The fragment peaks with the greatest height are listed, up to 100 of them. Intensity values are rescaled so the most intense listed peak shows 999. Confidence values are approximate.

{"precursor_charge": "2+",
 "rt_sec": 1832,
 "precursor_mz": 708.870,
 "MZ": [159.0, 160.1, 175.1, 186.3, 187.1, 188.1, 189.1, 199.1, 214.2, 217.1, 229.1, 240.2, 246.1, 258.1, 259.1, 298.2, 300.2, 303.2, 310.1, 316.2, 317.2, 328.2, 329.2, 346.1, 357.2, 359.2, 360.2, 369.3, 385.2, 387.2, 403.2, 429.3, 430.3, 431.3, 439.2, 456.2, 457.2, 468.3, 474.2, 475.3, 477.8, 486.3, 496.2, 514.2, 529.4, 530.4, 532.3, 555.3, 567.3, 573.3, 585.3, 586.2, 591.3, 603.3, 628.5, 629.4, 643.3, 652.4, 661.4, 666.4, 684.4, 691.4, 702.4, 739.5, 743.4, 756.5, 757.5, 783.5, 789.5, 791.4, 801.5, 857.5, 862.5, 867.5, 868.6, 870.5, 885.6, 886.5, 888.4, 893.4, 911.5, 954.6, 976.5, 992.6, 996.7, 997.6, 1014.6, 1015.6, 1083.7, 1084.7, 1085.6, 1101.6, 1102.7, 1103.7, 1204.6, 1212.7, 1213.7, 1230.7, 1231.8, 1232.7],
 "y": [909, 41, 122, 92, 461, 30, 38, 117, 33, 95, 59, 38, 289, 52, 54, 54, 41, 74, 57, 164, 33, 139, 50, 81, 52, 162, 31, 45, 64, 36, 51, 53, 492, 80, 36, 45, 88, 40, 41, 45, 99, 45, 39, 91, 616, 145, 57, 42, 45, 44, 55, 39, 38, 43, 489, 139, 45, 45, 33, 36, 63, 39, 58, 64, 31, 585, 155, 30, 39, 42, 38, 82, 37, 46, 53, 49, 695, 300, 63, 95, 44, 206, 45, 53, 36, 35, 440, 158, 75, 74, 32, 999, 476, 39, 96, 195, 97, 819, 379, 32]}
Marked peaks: 175.1 is y1 +R, 246.1 is y2 +A, 359.2 is y3 +I, 430.3 is y4 +A, 529.4 is y5 +V, 628.5 is y6 +V, 756.5 is y7 +Q, 885.6 is y8 +E, 1014.6 is y9 +E, 1101.6 is y10 +S, 1230.7 is y11 +E, 187.1 is b2 +SV, 316.2 is b3 +E, 403.2 is b4 +S, 532.3 is b5 +E, 661.4 is b6 +E, 789.5 is b7 +Q, 888.4 is b8 +V, 229.1 is y2-NH3, 739.5 is y7-NH3, 867.5 is y8-H2O, 868.6 is y8-NH3, 996.7 is y9-H2O, 1083.7 is y10-H2O, 1212.7 is y11-H2O, 298.2 is b3-H2O, 385.2 is b4-H2O, 514.2 is b5-H2O, 643.3 is b6-H2O, 870.5 is b8-H2O, 159.0 is a2, 360.2 is y3 13C, 431.3 is y4 13C, 530.4 is y5 13C, 629.4 is y6 13C, 757.5 is y7 13C, 886.5 is y8 13C, 1015.6 is y9 13C, 1102.7 is y10 13C, 1231.8 is y11 13C
Candidate peptides:
1. SVESEEQVVAIAR, 0.99
Modifications: none; Share of listed intensity explained: 75%; Bonds covered: 11 of 12; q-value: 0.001

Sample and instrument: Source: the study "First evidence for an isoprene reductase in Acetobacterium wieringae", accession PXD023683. Sample conditions: organism: enrichment culture (Acetobacterium wieringae and Comamonas sp.); material: cells; medium: H2/bicarbonate minimal medium; treatment: no isoprene; time: 10 days. The proteins had been digested by trypsin. Instrument used: Orbitrap Fusion Lumos. Fragmentation used: HCD. The fragment scans are low resolution (about ±0.5 m/z).